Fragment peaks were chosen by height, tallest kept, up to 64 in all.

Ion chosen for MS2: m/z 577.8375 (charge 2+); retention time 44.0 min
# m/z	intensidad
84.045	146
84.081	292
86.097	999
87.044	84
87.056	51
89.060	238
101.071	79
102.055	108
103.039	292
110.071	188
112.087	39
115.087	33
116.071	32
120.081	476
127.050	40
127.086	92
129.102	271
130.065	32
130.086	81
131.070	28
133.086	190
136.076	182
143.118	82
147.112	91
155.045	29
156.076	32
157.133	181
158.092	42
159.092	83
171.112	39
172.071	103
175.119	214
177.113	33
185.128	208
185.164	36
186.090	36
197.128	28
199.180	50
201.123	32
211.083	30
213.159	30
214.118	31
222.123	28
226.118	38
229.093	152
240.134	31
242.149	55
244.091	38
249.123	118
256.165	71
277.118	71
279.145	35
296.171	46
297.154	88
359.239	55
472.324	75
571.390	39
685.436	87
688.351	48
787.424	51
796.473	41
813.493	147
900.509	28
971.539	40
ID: GNGIQNVLALR, 0.99
Bond coverage: 8 of 10
Precursor neutral mass: 1153.660 Da
Order taken from the database: G1-N2, A9-L10
Peak assignments: {"immonium L/I": 86.097, "y1+": 175.119, "b3+": 229.093, "y7+": 813.493, "immonium Q-NH3": 84.045, "b2+": 172.071, "y6+": 685.436, "immonium Q": 101.071, "y4+": 472.324, "y3+": 359.239, "immonium N": 87.056, "y1-NH3+": 158.092, "y7-NH3+": 796.473, "immonium R-NH3": 112.087, "y5+": 571.390, "b3-H2O+": 211.083, "b2-NH3+": 155.045}

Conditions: Peptides were produced with trypsin as the protease. Peptides were fragmented with HCD.